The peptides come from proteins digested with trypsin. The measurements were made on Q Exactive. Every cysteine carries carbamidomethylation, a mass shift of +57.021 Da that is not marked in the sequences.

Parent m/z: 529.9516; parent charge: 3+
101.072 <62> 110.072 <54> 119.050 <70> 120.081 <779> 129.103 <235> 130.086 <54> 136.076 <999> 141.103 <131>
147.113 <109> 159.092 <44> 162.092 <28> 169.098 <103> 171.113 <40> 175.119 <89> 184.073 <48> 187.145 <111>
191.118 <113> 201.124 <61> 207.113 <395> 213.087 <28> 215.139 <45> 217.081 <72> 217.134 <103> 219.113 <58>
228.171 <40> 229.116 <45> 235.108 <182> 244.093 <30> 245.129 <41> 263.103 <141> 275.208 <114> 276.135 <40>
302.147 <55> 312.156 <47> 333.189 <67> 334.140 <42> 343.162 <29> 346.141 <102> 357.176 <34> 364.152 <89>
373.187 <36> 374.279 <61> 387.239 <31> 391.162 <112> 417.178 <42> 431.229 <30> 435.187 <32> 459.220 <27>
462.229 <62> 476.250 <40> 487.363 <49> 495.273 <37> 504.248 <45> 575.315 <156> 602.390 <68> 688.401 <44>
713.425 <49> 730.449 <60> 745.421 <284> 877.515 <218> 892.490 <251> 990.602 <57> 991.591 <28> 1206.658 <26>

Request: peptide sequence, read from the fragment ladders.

The precursor ion (m/z 529.9516, charge 3+) has a neutral mass of 1586.833 Da.

y ions: C-terminus first, starting mass water plus a proton (19.018):
y1 147.113: +128.095 = K
y2 275.208: +128.095 = K
y3 374.279: +99.071 = V
y4 487.363: +113.084 = L/I
y5 602.390: +115.027 = D
y6 730.449: +128.059 = Q
y7 877.515: +147.066 = F
y8 990.602: +113.087 = L/I
From the end of the y ladder to the whole peptide (MH+): 597.24 = an unread stretch

From these steps alone: <gap 597.24>LFQDLVKK. Leu and Ile weigh the same, so both are written L.

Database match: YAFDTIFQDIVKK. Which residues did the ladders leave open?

YAFDT weighs 597.243, for the gap of 597.24.
The peptide's calculated mass is 1586.834 Da.

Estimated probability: 99%
Explained peaks: imm Q = 101.07, imm F = 120.08, y1-H2O = 129.10, y1-NH3 = 130.09, imm Y = 136.08, y1 = 147.11, internal TI-CO = 187.15, internal AF-CO = 191.12, a2 = 207.11, internal TI = 215.14, internal DT = 217.08, internal AF = 219.11, internal VK = 228.17, b2 = 235.11, internal QD = 244.09, internal FD = 263.10, y2 = 275.21, internal FQ = 276.14, internal AFD = 334.14, internal FDT-H2O = 346.14, internal QDI = 357.18, internal FDT = 364.15, y3 = 374.28, internal FQD = 391.16, internal AFDT = 435.19, y4 = 487.36, internal IFQD = 504.25, y5 = 602.39, y6-NH3 = 713.43, y6 = 730.45, y7 = 877.52, y8 = 990.60